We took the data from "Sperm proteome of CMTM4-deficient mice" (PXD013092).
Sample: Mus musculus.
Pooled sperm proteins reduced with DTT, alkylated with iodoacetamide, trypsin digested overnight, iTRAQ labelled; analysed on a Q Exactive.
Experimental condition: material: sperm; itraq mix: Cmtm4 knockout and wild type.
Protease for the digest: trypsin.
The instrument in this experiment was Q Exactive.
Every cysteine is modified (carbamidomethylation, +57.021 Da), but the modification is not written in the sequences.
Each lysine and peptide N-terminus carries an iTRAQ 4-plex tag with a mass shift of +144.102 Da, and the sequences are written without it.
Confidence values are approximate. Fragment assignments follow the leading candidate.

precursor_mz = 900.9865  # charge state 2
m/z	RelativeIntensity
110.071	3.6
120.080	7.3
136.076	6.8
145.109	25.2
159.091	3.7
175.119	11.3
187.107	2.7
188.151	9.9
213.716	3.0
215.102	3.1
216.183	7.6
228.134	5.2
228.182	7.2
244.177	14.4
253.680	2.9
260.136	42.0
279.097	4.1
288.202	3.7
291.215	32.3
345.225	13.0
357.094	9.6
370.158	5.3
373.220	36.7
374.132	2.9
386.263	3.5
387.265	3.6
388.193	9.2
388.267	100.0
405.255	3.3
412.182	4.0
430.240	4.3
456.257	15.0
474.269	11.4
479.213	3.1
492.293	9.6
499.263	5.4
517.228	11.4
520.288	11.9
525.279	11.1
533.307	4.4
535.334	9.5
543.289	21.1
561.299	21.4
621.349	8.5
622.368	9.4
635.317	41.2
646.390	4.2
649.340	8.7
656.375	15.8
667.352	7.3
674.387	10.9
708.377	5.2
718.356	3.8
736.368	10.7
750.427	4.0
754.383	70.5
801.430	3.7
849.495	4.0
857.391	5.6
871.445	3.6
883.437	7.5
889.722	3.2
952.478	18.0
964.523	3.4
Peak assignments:
291.215: y1
388.267: y2
535.334: y3
622.368: y4
750.427: y5
849.495: y6
964.523: y7
260.136: b1
373.220: b2
474.269: b3
561.299: b4
674.387: b5
952.478: b7
456.257: b3-H2O
543.289: b4-H2O
656.375: b5-H2O
345.225: a2
533.307: a4
646.390: a5
187.107: int(DV-CO)
215.102: int(DV)
228.134: int(VQ)
279.097: int(YD)
479.213: int(SLYD)
120.080: imm F
136.076: imm Y
145.109: cleaved tag
Candidate sequences: {"DLTSLYDVQSFPK": "very strong, 99%"}
Calculated mass: 1799.9549 Da
Explained intensity: 56%
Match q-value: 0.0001
Protein's organism: Mus musculus
Observed mass: 1799.958 Da
Order taken from the database: none